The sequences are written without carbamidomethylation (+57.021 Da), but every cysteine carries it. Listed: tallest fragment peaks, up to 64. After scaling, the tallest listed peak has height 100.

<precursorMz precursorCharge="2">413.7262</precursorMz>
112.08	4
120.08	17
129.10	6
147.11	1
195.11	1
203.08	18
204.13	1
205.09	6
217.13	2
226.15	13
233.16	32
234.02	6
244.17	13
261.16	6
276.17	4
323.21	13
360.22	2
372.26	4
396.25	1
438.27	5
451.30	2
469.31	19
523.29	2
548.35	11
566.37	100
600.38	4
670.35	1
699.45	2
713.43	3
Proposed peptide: VGFYGK(fo)K, 40%
Measured neutral mass: 825.438 Da
Matched peaks: 120.08 (imm. F), 129.10 (a2), 147.11 (y1), 276.17 (a3), 360.22 (y3), 523.29 (y4), 670.35 (y5)

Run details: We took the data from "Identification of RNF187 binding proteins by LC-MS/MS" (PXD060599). Source organism: Homo sapiens. Sample details: strain: human spermatogonial stem cell line; material: cell lysate immunoprecipitate; treatment: GFP control (anti-Flag IP); genotype: GFP control plasmid; medium: DMEM/F-12 with 10% FBS; extract: anti-Flag immunoprecipitation, in-gel tryptic digest. Protein digestion was performed with trypsin. The instrument in this experiment was Orbitrap Fusion Lumos. Peaks come from MaxQuant's processed lists, in which most multiply charged fragments are given as 1+.